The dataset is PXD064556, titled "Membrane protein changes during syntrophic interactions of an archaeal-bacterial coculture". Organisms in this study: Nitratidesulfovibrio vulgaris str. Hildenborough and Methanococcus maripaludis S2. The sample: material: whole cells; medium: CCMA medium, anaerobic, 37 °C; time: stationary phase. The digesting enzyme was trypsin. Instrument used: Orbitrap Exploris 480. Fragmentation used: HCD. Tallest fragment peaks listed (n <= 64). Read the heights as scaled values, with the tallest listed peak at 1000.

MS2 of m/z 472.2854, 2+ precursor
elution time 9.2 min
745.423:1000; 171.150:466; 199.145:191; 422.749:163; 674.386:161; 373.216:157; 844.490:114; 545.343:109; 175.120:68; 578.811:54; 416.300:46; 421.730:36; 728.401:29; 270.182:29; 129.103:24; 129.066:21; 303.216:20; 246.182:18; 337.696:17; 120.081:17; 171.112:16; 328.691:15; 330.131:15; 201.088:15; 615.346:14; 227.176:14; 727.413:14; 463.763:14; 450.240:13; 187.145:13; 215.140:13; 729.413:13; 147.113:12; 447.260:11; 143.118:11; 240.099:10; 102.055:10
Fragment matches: 102.055 = imm E, 143.118 = internal-VA-CO, 171.112 = internal-VA, 171.150 = a2, 175.120 = y1, 199.145 = b2, 201.088 = internal-AE, 270.182 = b3, 303.216 = y2, 328.691 = y5-H2O++, 330.131 = internal-AEE, 337.696 = y5++, 373.216 = y6++, 416.300 = y3, 422.749 = y7++, 545.343 = y4, 674.386 = y5, 727.413 = y6-H2O, 728.401 = y6-NH3, 745.423 = y6, 844.490 = y7
Leading candidate: VVAEEIKR [secure, 99%]
Modified residues: none
Monoisotopic mass: 942.5498 Da
Mass error: +6.8 ppm
Share of listed intensity explained: 90%
Cleavages seen: 7 of 7
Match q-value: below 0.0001
Source protein: Carbon monoxide-induced hydrogenase CooH, putative (DVU_2291, Q729Q8)
Organism: Nitratidesulfovibrio vulgaris
Neutral mass: 942.556 Da
Order taken from the database: none